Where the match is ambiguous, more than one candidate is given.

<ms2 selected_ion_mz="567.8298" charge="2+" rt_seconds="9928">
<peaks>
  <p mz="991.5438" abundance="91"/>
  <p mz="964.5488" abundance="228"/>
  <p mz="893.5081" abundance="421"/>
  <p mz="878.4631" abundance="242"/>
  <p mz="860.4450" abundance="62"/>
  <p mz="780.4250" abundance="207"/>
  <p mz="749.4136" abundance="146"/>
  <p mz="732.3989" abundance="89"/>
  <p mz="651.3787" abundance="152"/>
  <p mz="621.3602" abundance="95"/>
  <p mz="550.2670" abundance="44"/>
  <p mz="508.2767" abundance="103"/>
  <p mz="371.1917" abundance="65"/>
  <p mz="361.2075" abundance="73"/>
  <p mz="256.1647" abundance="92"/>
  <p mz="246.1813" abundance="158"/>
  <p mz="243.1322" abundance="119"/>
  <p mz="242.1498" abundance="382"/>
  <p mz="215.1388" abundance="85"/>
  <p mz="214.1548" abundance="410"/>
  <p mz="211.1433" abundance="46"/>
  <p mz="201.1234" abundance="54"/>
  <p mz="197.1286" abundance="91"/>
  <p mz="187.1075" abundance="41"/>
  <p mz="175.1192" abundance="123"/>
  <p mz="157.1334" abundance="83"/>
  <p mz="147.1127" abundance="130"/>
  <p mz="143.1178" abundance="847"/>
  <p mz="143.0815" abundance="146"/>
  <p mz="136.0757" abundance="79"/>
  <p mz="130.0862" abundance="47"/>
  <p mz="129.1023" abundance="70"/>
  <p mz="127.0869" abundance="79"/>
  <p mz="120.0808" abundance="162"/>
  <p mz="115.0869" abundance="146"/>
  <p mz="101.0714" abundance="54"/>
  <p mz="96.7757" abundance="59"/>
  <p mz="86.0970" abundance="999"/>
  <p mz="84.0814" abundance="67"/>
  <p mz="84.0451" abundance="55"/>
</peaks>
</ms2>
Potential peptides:
#1 [Carbamidomethyl]-IAIESILYR (0.80)
#2 anything else (0.20)
Ion assignments: 84.0451: immonium E-H2O, 86.0970: immonium L/I, 136.0757: immonium Y, 143.1178: a1, 175.1192: y1, 201.1234: int SI, 214.1548: a2, 215.1388: int IE-CO, 242.1498: b2, 243.1322: int IE, 651.3787: y5, 780.4250: y6, 893.5081: y7, 964.5488: y8

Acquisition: Sample details: organism: Synechococcus; treatment: cyanophage infection. Digest: trypsin. Fragmentation was carried out by HCD, with Q Exactive as the instrument.